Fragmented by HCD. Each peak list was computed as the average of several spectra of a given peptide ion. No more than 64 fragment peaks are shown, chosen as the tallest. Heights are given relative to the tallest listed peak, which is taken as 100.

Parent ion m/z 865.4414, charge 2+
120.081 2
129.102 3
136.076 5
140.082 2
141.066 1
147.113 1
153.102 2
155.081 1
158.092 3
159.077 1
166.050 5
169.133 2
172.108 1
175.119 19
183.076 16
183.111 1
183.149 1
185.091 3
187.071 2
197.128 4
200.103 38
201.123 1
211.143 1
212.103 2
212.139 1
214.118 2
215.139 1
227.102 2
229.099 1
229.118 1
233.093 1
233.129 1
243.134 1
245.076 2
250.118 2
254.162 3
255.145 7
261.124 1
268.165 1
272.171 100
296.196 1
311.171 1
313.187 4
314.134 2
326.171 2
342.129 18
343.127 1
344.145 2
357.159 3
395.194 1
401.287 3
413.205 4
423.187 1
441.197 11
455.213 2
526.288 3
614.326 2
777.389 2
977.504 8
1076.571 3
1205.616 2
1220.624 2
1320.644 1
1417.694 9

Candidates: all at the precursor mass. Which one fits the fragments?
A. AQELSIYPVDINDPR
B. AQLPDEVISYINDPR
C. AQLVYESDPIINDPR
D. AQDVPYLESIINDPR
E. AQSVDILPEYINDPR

Answer: B, AQLPDEVISYINDPR. Matches (b and y ions) = 4 for A, 11 for B, 6 for C, 4 for D and 5 for E.

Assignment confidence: 99%
Explained peaks:
m/z 136.08: Y immonium
m/z 158.09: y(1)-NH3+
m/z 172.11: a(2)+
m/z 175.12: y(1)+
m/z 183.08: b(2)-NH3+
m/z 183.11: internal IS-H2O
m/z 183.15: internal LP-CO
m/z 200.10: b(2)+
m/z 201.12: internal IS
m/z 211.14: internal LP
m/z 229.12: internal EV
m/z 245.08: internal DE
m/z 254.16: y(2)-H2O+
m/z 255.15: y(2)-NH3+
m/z 272.17: y(2)+
m/z 313.19: b(3)+
m/z 326.17: internal LPD
m/z 342.13: internal PDE
m/z 343.13: internal PDE 13C
m/z 344.15: internal DEV
m/z 441.20: internal PDEV
m/z 455.21: internal LPDE
m/z 614.33: y(5)+
m/z 777.39: y(6)+
m/z 977.50: y(8)+
m/z 1076.57: y(9)+
m/z 1205.62: y(10)+
m/z 1320.64: y(11)+
m/z 1417.69: y(12)+